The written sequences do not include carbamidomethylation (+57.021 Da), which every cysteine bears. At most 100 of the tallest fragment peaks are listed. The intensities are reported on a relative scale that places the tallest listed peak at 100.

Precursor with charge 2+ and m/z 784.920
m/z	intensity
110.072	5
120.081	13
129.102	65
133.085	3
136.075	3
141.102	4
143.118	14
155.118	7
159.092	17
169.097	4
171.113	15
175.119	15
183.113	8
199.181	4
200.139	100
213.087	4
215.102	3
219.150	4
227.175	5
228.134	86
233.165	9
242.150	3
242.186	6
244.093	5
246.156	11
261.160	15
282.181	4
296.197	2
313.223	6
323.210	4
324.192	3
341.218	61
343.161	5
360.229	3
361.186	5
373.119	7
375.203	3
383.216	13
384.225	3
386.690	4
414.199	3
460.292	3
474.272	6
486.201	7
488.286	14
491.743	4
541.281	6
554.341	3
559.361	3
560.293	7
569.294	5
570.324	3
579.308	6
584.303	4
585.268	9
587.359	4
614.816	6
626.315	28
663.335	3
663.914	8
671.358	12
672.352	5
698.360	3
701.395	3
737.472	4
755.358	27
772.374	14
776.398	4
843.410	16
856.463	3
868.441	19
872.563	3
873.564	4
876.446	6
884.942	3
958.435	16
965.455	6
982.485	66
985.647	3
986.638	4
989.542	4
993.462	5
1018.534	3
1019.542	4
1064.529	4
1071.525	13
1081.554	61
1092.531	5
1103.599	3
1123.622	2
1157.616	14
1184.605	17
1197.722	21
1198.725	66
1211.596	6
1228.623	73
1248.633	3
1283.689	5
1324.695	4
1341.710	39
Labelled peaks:
175.119 → y_1
246.156 → y_2
383.216 → y_3
569.294 → y_4
626.315 → y_5
755.358 → y_6
868.441 → y_7
982.485 → y_8
491.743 → y_8²⁺
1081.554 → y_9
541.281 → y_9²⁺
1228.623 → y_10
614.816 → y_10²⁺
1341.710 → y_11
671.358 → y_11²⁺
228.134 → b_2
341.218 → b_3
488.286 → b_4
587.359 → b_5
701.395 → b_6
965.455 → y_8-NH3
1064.529 → y_9-NH3
1211.596 → y_10-NH3
323.210 → b_3-H2O
324.192 → b_3-NH3
570.324 → b_5-NH3
200.139 → a_2
313.223 → a_3
460.292 → a_4
559.361 → a_5
199.181 → int(IL-CO)
227.175 → int(IL)
233.165 → int(LF-CO)
261.160 → int(LF)
360.229 → int(LFV)
361.186 → int(FVN)
414.199 → int(NLEG)
474.272 → int(LFVN)
110.072 → immonium H
120.081 → immonium F
159.092 → immonium W
Candidate peptides:
  NILFVNLEGWHAR | very high
Chemical formula: C73H109N21O18 | Theoretical neutral mass: 1567.8259 Da | Matched intensity: 62% | Bond coverage: 11 of 12 | Measured neutral mass: 1567.825 Da | Order taken from the database: N1-I2

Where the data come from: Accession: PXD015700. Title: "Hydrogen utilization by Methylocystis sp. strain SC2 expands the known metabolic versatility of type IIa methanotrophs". The sample under study is from Methylocystis hydrogenophila. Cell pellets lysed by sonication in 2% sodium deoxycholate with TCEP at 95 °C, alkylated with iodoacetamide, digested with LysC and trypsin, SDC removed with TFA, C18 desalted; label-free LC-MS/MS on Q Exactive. Sample details: strain: SC2; material: cells. Proteolytic enzyme: trypsin. These spectra were measured on Q Exactive.